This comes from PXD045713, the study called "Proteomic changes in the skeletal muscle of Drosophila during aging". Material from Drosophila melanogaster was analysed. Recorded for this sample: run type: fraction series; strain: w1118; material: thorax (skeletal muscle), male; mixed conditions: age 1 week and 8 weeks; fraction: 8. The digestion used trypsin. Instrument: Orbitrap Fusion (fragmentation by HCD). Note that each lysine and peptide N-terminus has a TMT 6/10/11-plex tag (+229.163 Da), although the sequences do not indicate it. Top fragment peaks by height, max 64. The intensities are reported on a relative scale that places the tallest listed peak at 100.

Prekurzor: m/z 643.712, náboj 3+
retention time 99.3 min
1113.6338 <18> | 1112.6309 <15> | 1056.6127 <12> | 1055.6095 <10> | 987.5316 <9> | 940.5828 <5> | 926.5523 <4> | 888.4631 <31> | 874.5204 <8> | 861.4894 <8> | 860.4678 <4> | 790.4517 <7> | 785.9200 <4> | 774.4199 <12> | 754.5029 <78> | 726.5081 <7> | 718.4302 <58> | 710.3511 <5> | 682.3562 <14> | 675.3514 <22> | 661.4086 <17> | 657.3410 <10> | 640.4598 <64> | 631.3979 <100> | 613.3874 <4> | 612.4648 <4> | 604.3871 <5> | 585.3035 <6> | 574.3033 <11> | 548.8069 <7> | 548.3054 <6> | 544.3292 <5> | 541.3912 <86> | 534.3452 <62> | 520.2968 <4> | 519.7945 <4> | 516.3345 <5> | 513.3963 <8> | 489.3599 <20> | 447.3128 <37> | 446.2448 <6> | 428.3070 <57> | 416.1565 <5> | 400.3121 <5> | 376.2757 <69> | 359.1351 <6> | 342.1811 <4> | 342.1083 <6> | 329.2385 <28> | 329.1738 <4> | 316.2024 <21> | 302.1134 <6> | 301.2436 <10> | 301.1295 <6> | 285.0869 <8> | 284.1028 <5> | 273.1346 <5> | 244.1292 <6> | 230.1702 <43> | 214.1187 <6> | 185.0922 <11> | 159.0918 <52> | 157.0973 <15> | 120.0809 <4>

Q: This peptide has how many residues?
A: Residues: 14.

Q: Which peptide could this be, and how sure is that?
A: VVIVNWDGVSPSAK
Confidence: 0.99

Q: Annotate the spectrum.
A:
376.28,y1 +K
447.31,y2 +A
534.35,y3 +S
631.40,y4 +P
316.20,y4^2+
718.43,y5 +S
874.52,y7 +GV
329.24,b1 +V
428.31,b2 +V
541.39,b3 +I
640.46,b4 +V
754.50,b5 +N
940.58,b6 +W
1055.61,b7 +D
1112.63,b8 +G
516.33,y3-H2O
613.39,y4-H2O
301.24,a1
400.31,a2
513.40,a3
612.46,a4
726.51,a5
157.10,internal GV
185.09,internal SP
214.12,internal VN
244.13,internal GVS
273.13,internal NW-CO
301.13,internal NW
302.11,internal WD
359.14,internal WDG
416.16,internal NWD
159.09,immonium W
230.17,intact tag
1056.61,b7 13C
1113.63,b8 13C

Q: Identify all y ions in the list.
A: y1, y2, y3, y4, y5 and y7.

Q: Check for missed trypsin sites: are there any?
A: Missed sites: 0.